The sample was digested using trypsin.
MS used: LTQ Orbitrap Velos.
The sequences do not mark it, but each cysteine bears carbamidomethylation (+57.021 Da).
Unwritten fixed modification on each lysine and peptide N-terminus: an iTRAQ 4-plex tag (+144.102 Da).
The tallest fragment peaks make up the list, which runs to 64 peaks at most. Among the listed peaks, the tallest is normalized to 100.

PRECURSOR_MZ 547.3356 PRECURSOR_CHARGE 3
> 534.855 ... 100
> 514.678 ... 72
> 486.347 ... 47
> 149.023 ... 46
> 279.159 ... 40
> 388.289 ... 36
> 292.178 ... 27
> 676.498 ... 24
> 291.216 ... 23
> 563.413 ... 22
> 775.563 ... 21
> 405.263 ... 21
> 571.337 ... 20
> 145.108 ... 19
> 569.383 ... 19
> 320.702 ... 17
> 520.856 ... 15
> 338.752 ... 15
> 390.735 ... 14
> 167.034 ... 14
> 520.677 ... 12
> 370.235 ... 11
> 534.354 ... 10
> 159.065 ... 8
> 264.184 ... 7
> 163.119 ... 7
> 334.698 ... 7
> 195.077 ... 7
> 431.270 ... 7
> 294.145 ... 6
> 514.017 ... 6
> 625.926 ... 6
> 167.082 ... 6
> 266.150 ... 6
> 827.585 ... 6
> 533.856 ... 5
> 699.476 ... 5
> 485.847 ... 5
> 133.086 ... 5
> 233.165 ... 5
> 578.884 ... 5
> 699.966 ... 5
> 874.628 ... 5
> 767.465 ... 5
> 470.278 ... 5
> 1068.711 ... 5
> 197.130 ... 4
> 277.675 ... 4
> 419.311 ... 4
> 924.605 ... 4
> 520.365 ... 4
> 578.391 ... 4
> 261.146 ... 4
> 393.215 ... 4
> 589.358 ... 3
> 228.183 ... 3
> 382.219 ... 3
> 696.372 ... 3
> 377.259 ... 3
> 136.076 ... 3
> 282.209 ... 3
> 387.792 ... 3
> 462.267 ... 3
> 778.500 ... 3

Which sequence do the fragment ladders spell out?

The precursor has m/z 547.3356 and charge 3+, which gives a neutral mass of 1638.985 Da.

Series: y; read from: C-terminus; start: water plus a proton (19.018):
y1 291.216: +272.198 = K(+144.10)
y2 563.413: +272.197 = K(+144.10)
y3 676.498: +113.085 = L/I
y4 775.563: +99.065 = V
y5 874.628: +99.065 = V
From: last y ion; to: whole peptide (MH+); difference: 765.36 = an unassigned stretch

b series, N-terminal end first, starting from the mass of a proton (1.007):
b1 292.178: +291.171 = F with the terminal +144.10
b2 405.263: +113.085 = L/I

Given the precursor mass, the b ion at 405.263 and the y ion at 874.628 break bonds that are 361.11 apart: an unassigned stretch

Result: FL<361.11>VVLKK, incomplete where a mass is shown. Mass does not tell L from I, so L stands for either.

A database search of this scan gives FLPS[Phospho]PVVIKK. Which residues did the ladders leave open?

PS[Phospho]P weighs 361.104, for the gap of 361.11.
Calculated mass 1638.984 Da; observed 1638.985 Da.

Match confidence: very strong
Identified fragments:
514.68  p-H3PO4+++
486.35  y6++
388.29  y4++
292.18  b1
676.50  y3
291.22  y1
563.41  y2
775.56  y4
405.26  b2
571.34  b4-H3PO4
145.11  tag ion
569.38  y8-H3PO4++
520.86  y7-H3PO4++
338.75  y3++
264.18  a1
625.93  y9-H3PO4++
874.63  y5
767.47  b6-H3PO4
197.13  int PV
282.21  y2++